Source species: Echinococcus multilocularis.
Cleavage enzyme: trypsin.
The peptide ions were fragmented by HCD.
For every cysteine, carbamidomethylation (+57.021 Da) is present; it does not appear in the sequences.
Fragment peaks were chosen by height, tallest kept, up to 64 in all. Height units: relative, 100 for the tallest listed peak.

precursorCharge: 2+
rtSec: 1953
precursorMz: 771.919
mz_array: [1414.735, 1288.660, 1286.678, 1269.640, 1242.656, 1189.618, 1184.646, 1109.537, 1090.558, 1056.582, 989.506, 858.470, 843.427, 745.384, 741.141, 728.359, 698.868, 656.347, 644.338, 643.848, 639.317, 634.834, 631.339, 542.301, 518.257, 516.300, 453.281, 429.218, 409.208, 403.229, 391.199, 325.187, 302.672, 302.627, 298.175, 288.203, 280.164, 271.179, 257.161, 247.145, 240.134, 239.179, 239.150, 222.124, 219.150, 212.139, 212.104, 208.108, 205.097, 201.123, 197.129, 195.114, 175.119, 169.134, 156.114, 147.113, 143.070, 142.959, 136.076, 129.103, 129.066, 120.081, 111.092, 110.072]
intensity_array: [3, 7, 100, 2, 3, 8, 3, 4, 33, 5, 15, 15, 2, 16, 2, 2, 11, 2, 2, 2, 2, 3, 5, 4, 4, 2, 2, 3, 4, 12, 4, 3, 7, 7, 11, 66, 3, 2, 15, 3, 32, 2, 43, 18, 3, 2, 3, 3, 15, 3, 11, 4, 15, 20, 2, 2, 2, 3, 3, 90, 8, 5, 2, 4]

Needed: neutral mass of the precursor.
1541.823 Da [(m/z − 1.00728) × 2].

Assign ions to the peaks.
175.12: y1 | 288.20: y2 | 403.23: y3 | 518.26: y4 | 631.34: y5 | 745.38: y6 | 858.47: y7 | 989.51: y8 | 1090.56: y9 | 1189.62: y10 | 1286.68: y11 | 643.85: y11++ | 1414.74: y12 | 257.16: b2 | 453.28: b4 | 271.18: y2-NH3 | 728.36: y6-NH3 | 1269.64: y11-NH3 | 634.83: y11-H2O++ | 698.87: y12-H2O++ | 239.15: b2-H2O | 240.13: b2-NH3 | 169.13: internal-PV-CO | 197.13: internal-PV | 201.12: internal-VT | 280.16: internal-PVT-H2O | 298.18: internal-PVT | 325.19: internal-QPV | 429.22: internal-PVTM | 542.30: internal-PVTML | 656.35: internal-PVTMLN

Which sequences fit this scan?
KQPVTMLNIDDLR 99%

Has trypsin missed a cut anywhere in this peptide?
The chain stayed uncut after K1, which makes 1.

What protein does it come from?
Expressed conserved protein (EmuJ_000170100, A0A087VZT3), residues 206 to 218.